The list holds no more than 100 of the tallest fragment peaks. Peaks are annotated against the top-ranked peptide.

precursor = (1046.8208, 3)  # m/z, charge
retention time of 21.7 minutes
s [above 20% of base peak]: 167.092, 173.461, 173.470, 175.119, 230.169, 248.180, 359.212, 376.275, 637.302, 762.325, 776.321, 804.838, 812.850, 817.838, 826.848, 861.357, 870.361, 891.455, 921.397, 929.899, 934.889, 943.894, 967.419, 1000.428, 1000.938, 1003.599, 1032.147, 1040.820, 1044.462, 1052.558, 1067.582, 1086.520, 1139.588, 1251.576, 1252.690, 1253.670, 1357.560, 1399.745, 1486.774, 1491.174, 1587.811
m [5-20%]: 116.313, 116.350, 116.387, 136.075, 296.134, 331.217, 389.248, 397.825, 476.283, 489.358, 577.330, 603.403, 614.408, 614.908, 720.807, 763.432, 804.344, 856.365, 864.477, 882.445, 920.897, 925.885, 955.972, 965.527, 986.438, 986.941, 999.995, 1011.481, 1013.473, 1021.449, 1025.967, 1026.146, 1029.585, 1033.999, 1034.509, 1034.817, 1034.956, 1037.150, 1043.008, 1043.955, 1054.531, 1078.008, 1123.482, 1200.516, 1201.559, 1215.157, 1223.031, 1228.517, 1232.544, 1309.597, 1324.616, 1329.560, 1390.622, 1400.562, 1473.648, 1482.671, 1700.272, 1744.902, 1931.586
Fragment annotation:
175.119 y1 +R
389.248 y3 +TL
476.283 y4 +S
577.330 y5 +T
763.432 y7 +SV
864.477 y8 +T
965.527 y9 +T
1052.558 y10 +S
1139.588 y11 +S
1399.745 y13 +FL
1486.774 y14 +S
1587.811 y15 +T
891.455 y16 2+ +H(cam)
955.972 y17 2+ +E
1043.008 y19 2+ +SS
1086.520 y20 2+ +S
1251.576 y23 2+ +TND
1390.622 y25 2+ +YD
359.212 b1 +(tmt)-E
637.302 b3 +YD
967.419 b6 +TND
1228.517 b9 +SSS
1357.560 b10 +E
776.321 b11 2+ +H(cam)
826.848 b12 2+ +T
870.361 b13 2+ +S
943.894 b14 2+ +F
1000.428 b15 2+ +L
1043.955 b16 2+ +S
1482.671 b25 2+
882.445 y16-H2O 2+
1033.999 y19-H2O 2+
1078.008 y20-NH3 2+
1123.482 b8-H2O
817.838 b12-H2O 2+
861.357 b13-H2O 2+
934.889 b14-H2O 2+
1034.956 b16-H2O 2+
1223.031 b20-H2O 2+
331.217 a1
1200.516 a9
1329.560 a10
1040.820 p-H2O 3+
296.134 internal H(cam)T
136.075 imm(Y)
230.169 cleaved tag
1000.938 b15 2+ isotope
1034.509 y19-H2O 2+ isotope
1044.462 b16 2+ isotope
Top candidate: (tmt)-EYDTNDSSSEH(cam)TSFLSSTTSVTSTLR (confidence 90%)
Mods: a TMT 6/10/11-plex tag on the N-terminus and carbamidomethylation on H11; Theoretical neutral mass: 3137.4476 Da; Bonds covered: 19 of 25; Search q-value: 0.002; Organism: Chaetomium thermophilum

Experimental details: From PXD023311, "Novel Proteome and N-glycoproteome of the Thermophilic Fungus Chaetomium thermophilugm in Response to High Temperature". In terms of species, the sample is from Thermochaetoides thermophila. Conditions of this sample: strain: CGMCC 3.17990; material: mycelium; medium: CCM medium; time: 3 days growth; temperature: 30, 50 and 55 °C mixed in one TMT set; fraction: 9. Digest: trypsin. Acquisition: HCD on Q Exactive Plus.